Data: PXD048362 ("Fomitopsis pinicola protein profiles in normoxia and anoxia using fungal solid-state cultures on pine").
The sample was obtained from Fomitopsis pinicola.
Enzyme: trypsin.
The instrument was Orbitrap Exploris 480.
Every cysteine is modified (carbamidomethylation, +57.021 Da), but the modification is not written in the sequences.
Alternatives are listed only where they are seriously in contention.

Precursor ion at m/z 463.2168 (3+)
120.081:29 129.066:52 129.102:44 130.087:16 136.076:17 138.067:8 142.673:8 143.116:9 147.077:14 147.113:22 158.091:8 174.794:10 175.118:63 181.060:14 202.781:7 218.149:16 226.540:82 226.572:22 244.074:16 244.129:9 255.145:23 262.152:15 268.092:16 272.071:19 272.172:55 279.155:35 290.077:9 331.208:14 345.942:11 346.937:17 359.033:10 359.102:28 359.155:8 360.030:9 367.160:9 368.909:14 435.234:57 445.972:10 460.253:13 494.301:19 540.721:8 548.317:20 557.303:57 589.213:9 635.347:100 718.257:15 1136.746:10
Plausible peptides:
  KDDDDELPEGVR	secure
Formula: C56H90N16O25
Intensity explained: 21%
Backbone bonds with an ion: 8 of 11
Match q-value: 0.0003
Protein: DNA sliding clamp PCNA (FOMPIDRAFT_1168664, S8DW16)
Neutral mass: 1386.629 Da
Order not fixed by the main ion series: K1-D2, G10-V11
Assigned peaks:
y1	175.12
y3	331.21
y4	460.25
y5	557.30
y5++	279.16
b2	244.13
b3	359.16
b5	589.21
b6	718.26
y1-NH3	158.09